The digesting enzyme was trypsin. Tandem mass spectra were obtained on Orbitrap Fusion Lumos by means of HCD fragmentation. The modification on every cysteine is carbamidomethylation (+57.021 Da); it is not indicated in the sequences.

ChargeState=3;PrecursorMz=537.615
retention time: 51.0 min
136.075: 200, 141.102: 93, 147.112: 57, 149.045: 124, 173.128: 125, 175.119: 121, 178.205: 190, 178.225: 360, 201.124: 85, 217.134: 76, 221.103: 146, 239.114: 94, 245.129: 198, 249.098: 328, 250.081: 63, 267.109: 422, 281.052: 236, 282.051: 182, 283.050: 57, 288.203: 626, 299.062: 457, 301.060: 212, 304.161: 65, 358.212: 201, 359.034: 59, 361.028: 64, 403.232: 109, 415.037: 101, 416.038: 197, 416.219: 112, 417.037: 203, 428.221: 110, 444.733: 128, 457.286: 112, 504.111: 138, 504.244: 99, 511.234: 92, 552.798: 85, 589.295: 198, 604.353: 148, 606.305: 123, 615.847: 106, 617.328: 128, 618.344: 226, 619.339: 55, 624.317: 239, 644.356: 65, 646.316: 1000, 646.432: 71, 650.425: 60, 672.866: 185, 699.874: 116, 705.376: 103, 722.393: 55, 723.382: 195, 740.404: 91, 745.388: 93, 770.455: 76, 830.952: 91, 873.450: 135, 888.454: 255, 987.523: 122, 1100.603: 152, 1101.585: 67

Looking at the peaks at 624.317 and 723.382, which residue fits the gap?
A gap of 99.065 fits valine (V), residue mass 99.068.

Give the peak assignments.
175.12 (y1); 288.20 (y2); 403.23 (y3); 589.30 (y5); 646.32 (y6); 888.45 (y7); 444.73 (y7^2); 987.52 (y8); 1100.60 (y9); 672.87 (y11^2); 267.11 (b2); 511.23 (b4); 624.32 (b5); 723.38 (b6); 249.10 (b2-H2O); 606.31 (b5-H2O); 705.38 (b6-H2O); 239.11 (a2); 217.13 (internal PF-CO); 245.13 (internal PF); 358.21 (internal PFL)

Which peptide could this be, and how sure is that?
EHPFLVK(gg)GGEDLR
Probability: 0.99